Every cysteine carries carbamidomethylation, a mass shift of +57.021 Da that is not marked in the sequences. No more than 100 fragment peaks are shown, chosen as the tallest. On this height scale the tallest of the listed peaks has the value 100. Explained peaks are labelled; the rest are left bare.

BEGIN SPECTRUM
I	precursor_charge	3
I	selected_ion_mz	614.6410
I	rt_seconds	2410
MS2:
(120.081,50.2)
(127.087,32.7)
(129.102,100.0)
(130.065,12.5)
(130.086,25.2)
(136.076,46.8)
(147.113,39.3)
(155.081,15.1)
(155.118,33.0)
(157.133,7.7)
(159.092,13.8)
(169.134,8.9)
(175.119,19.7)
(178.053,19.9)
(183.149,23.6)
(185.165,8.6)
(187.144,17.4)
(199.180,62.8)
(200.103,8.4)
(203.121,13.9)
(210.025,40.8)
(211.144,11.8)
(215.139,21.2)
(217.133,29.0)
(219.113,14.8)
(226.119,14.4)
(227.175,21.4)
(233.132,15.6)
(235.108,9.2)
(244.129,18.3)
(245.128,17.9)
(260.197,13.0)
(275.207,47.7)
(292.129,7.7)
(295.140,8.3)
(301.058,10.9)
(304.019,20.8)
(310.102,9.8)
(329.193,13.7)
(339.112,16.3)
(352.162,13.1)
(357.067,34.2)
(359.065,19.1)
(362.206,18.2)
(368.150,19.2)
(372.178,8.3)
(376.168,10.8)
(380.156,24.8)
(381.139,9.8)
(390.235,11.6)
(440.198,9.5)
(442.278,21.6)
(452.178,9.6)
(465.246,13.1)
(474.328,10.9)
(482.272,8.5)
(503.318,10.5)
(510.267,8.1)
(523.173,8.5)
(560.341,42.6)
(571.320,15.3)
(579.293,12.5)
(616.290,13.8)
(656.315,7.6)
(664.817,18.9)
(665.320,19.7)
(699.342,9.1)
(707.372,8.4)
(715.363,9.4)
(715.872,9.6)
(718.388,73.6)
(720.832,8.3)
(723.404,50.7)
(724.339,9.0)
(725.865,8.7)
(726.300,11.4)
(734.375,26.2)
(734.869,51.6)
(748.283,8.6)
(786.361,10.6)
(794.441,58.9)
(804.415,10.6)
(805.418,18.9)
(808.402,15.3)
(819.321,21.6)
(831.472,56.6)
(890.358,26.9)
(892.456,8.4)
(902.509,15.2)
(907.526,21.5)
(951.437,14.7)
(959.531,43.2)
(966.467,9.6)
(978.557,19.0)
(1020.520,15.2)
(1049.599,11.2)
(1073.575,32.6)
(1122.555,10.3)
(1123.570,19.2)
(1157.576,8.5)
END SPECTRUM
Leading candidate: unknown
Measured neutral mass: 1840.901 Da

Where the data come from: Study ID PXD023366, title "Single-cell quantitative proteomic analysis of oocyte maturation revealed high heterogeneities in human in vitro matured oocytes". The sample material stems from Homo sapiens. Experimental condition: material: oocyte (single cell); time: metaphase II; treatment: in vitro maturation. Proteolytic enzyme: trypsin. Recorded with HCD fragmentation (instrument: Q Exactive HF).